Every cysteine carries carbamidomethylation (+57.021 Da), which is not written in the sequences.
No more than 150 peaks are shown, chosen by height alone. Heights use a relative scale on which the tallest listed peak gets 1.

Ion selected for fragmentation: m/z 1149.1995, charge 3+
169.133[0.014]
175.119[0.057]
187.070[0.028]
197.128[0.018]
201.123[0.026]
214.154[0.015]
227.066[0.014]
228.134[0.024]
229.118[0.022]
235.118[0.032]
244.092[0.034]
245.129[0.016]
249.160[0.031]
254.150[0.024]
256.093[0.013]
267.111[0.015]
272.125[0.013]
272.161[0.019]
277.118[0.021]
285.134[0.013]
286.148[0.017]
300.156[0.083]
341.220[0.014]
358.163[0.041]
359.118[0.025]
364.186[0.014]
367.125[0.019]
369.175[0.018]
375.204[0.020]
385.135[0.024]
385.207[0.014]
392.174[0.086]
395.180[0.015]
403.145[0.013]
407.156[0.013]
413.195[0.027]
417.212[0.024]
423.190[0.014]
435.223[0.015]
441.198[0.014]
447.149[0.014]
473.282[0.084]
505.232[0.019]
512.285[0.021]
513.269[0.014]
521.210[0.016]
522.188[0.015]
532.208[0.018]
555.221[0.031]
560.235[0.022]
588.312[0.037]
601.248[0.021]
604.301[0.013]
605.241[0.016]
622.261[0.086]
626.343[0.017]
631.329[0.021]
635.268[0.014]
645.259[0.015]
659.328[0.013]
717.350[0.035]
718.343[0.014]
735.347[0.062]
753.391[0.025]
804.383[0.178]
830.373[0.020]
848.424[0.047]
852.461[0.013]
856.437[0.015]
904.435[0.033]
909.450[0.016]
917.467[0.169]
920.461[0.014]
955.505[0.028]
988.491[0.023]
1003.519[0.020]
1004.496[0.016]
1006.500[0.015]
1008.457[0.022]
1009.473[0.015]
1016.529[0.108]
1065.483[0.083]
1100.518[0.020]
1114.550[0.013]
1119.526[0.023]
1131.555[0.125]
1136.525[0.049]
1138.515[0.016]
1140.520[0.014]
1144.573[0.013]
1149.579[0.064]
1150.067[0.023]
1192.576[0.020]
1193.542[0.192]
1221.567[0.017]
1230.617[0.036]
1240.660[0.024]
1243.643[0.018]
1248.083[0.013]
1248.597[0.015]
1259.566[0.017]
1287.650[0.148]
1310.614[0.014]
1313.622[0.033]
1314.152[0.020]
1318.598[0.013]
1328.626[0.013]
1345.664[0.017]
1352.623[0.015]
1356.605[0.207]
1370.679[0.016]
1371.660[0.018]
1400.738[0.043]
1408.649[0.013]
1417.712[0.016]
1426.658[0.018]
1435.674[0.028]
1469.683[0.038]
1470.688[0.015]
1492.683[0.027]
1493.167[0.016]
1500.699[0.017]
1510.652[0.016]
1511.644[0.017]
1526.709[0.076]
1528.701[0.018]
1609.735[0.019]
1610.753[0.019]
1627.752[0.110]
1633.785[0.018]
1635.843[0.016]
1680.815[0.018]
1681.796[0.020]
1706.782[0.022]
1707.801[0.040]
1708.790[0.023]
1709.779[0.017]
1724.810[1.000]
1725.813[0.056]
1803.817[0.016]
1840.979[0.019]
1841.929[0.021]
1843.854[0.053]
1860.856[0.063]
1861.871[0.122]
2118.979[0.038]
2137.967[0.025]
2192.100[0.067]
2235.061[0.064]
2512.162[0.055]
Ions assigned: {"175.12": "y1 +R", "392.17": "y3 +GC", "521.21": "y4 +E", "622.26": "y5 +T", "735.35": "y6 +I", "848.42": "y7 +L", "1008.46": "y8 +C", "1065.48": "y9 +G", "1136.53": "y10 +A", "1193.54": "y11 +G", "1356.61": "y12 +Y", "1469.68": "y13 +I", "1526.71": "y14 +G", "1627.75": "y15 +T", "1724.81": "y16 +P", "1861.87": "y17 +H", "2512.16": "y22", "187.07": "b2 +AD", "300.16": "b3 +L", "605.24": "y5-17", "1609.74": "y15-18", "1706.78": "y16-18", "1707.80": "y16-17", "1843.85": "y17-18", "2118.98": "y19-18", "1248.08": "y22-17^2", "1426.66": "y25-17^2", "560.24": "b5-17", "2235.06": "b19-18", "272.16": "a3", "201.12": "internal DL-28", "228.13": "internal VQ", "229.12": "internal DL", "235.12": "internal HP", "244.09": "internal NE", "277.12": "internal EF", "285.13": "internal FH", "358.16": "internal EDL", "359.12": "internal NED", "375.20": "internal FVQ", "407.16": "internal YNE", "413.20": "internal QFH", "435.22": "internal TGIY", "505.23": "internal DLEF", "1470.69": "y13 13C", "1708.79": "y16-17 13C", "1709.78": "y16-17 13C2", "1725.81": "y16 13C"}
Candidates, best first: {"ADLYNEDLEFVQFHPTGIYGAGCLITEGCR": 0.99}
Mods: only the fixed ones
Molecular formula: C152H225N39O49S2
Calculated mass: 3444.5755 Da
Mass error: +0.3 ppm
Matched intensity: 54%
Backbone bonds with an ion: 19 of 29
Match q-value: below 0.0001
Protein match: FAD-dependent oxidoreductase 2 FAD-binding domain-containing protein (g.39757, A0A1B6GX47)
Observed mass: 3444.577 Da
Order not fixed by the main ion series: A1-D2, Y4-L8, E9-F13, G28-C29

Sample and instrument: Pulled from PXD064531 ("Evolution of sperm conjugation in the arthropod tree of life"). The sample: organism: Cuerna striata; material: spermatostyles (pooled from several males); extract: SDS-PAGE gel slice, in-gel tryptic digest; fraction: gel slice 4. Enzyme used for proteolysis: trypsin. Run on Orbitrap Fusion Lumos.